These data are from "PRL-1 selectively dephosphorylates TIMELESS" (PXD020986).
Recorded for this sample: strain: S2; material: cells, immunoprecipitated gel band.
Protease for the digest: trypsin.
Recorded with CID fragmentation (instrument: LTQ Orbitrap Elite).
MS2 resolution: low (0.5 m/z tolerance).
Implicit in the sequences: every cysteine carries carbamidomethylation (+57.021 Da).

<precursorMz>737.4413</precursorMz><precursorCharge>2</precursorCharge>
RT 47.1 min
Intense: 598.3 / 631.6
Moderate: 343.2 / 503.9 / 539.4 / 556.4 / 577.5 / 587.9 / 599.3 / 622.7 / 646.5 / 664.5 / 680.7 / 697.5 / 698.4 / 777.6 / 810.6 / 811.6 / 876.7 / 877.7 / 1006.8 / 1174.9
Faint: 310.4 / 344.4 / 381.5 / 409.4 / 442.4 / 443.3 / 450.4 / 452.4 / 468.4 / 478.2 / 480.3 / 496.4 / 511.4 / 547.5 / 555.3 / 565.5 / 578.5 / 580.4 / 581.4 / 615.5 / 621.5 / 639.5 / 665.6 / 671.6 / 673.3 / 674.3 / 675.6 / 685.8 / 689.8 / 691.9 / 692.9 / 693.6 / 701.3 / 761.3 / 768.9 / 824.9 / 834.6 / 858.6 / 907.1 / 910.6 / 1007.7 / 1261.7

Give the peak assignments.
598.3: y(6)
697.5: y(7)
810.6: y(8)
1006.8: y(10)
503.9: y(10)²⁺
539.4: y(11)²⁺
1174.9: y(12)
587.9: y(12)²⁺
631.6: y(13)²⁺
468.4: b(5)
565.5: b(6)
664.5: b(7)
777.6: b(8)
876.7: b(9)
580.4: y(6)-H2O
450.4: b(5)-H2O
547.5: b(6)-H2O
646.5: b(7)-H2O
858.6: b(9)-H2O
599.3: y(6) isotope
665.6: b(7) isotope
698.4: y(7) isotope
811.6: y(8) isotope
877.7: b(9) isotope
1007.7: y(10) isotope

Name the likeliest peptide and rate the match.
LVSPAPVLVPPGATR [very high, 99%]

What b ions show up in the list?
b5, b6, b7, b8 and b9.

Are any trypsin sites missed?
None.

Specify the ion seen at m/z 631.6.
m/z: 631.6 | Ion: y(13)²⁺ | Description: the last 13 residues (SPAPVLVPPGATR), charge 2+

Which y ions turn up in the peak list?
y6, y7, y8, y10, y11, y12 and y13.